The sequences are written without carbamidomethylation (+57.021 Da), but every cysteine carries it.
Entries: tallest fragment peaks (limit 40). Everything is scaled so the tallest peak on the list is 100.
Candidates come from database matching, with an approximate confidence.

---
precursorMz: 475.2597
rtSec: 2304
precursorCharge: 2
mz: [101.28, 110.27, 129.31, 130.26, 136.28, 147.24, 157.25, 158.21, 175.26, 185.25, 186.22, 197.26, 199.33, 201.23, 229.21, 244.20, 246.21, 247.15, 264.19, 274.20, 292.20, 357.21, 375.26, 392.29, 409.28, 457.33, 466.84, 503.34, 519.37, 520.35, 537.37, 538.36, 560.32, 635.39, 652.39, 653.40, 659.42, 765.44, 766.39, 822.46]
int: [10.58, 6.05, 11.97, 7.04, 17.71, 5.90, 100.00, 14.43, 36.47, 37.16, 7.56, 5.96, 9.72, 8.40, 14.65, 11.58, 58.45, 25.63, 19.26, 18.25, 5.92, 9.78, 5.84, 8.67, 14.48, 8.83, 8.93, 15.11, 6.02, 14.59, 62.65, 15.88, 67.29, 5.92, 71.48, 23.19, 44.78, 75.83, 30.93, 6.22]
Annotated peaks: 175.26 y1+, 246.21 y2+, 409.28 y3+, 537.37 y4+, 652.39 y5+, 765.44 y6+, 185.25 b2+, 229.21 y2-NH3+, 392.29 y3-NH3+, 519.37 y4-H2O+, 520.35 y4-NH3+, 635.39 y5-NH3+, 157.25 a2+, 136.28 Y immonium, 538.36 y4+ iso1, 653.40 y5+ iso1, 766.39 y6+ iso1
Possible peptides:
1. ALLDQYAR 99%
Theoretical neutral mass: 948.5029 Da | Intensity explained: 64% | Neutral mass: 948.505 Da | Order not shown by the fragments: A1-L2

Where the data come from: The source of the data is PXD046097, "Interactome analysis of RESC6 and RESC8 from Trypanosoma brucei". The sample was sourced from Trypanosoma brucei. Digestion: trypsin. Note that the data were acquired on Orbitrap Fusion Lumos with HCD fragmentation. The fragment scans are low resolution (about ±0.5 m/z).